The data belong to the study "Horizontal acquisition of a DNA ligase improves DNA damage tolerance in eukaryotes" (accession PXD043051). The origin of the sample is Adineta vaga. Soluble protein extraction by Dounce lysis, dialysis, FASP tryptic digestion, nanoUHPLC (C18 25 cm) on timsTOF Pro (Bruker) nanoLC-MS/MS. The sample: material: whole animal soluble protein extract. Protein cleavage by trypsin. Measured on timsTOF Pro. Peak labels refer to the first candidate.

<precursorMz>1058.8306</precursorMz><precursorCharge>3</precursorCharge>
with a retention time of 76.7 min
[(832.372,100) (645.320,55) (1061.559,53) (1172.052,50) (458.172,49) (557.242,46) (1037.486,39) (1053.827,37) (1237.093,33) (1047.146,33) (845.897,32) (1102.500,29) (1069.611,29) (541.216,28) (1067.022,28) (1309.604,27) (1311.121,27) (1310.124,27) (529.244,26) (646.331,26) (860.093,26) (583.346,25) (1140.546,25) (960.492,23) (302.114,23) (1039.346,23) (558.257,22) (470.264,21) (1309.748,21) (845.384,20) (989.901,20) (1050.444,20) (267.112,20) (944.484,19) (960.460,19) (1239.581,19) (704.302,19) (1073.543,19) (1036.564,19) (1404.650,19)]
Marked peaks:
b4	458.172
a5	529.244
b5	557.242
b6	704.302
b7	832.372
precursor-CH4SO^3+	1037.486
y9	1102.500
y21^2+	1172.052
y10	1239.581
y23^2+	1309.604
Ranking:
* C[Carbamidomethyl]PEAVFQPSFLGMETAGIHETTYNSIM[Oxidation]K 60%
* other 40%
Precursor neutral mass: 3173.470 Da